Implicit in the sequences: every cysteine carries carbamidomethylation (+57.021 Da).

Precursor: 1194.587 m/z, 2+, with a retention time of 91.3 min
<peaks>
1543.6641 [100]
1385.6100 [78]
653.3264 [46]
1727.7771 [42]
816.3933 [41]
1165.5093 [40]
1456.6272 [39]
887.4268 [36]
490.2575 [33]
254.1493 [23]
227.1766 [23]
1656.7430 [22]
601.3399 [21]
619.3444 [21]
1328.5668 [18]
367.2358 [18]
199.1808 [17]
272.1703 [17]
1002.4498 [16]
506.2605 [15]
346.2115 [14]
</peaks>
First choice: IILGTYALSAGYYDAYYGSAQK
Confidence: very high, 99%
Lower-ranked matches: none found
Mods: none
Chemical formula: C112H162N24O34
Theoretical neutral mass: 2387.1685 Da
Matched intensity: 83%
Bond coverage: 14 of 21
Measured neutral mass: 2387.159 Da
Peak identities: 346.2115: y_3; 490.2575: y_5; 653.3264: y_6; 816.3933: y_7; 887.4268: y_8; 1002.4498: y_9; 1165.5093: y_10; 1328.5668: y_11; 1385.6100: y_12; 1456.6272: y_13; 1543.6641: y_14; 1656.7430: y_15; 1727.7771: y_16; 227.1766: b_2; 199.1808: a_2

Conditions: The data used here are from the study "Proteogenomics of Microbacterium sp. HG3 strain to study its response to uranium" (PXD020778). Organism(s): Microbacterium sp. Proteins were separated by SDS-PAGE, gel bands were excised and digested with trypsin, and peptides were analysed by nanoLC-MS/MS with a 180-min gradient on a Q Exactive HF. Conditions of this sample: strain: HG3. The protein sample was treated with trypsin for digestion. For these measurements the instrument was Q Exactive HF.